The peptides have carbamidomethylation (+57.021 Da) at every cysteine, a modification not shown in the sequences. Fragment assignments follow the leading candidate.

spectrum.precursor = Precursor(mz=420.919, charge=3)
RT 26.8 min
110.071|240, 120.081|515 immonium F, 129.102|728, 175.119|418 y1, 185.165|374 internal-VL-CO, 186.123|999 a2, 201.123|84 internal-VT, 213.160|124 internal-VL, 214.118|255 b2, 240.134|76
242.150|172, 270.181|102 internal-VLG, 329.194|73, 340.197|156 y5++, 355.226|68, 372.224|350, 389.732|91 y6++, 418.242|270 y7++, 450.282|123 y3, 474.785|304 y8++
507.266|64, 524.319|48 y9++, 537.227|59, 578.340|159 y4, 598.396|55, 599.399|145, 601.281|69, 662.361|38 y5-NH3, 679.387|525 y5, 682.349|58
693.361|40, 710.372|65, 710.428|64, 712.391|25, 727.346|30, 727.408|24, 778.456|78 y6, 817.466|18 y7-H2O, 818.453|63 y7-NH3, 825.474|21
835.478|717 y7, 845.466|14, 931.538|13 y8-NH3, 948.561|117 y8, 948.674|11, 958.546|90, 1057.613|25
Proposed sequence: NVVLGVTQFKR, probability 0.99
PTMs: none | Chemical formula: C57H97N17O15 | Bond coverage: 8 of 10 | Organism: Homo sapiens | Order not fixed by the main ion series: N1-V2, F9-K10

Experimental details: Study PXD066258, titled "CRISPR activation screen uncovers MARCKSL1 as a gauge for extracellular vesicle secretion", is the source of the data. Organism(s): Homo sapiens. The sample was digested using trypsin. How were the ions fragmented? By HCD.